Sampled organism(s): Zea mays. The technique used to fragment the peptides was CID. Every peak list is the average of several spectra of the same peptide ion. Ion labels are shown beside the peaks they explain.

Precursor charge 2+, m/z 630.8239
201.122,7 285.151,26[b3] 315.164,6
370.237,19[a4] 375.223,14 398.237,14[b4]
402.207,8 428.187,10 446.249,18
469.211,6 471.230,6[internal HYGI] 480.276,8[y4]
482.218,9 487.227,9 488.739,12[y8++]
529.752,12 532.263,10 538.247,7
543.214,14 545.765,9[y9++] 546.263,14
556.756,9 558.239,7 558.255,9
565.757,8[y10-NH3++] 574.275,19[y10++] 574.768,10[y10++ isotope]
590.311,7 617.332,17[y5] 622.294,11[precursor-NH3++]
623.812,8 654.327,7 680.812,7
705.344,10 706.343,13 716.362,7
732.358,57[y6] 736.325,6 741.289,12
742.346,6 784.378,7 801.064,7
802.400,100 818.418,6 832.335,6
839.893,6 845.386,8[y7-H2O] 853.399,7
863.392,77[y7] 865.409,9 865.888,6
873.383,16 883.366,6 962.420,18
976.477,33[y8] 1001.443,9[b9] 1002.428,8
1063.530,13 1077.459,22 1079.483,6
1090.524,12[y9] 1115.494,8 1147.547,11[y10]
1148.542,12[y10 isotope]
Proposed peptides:
- LGNLMDHYGIK 99%
Chemical formula: C56H89N15O16S; Share of listed intensity explained: 43%; Cleavages seen: 8 of 10; Stretches of unproven order: Y8-G9, I10-K11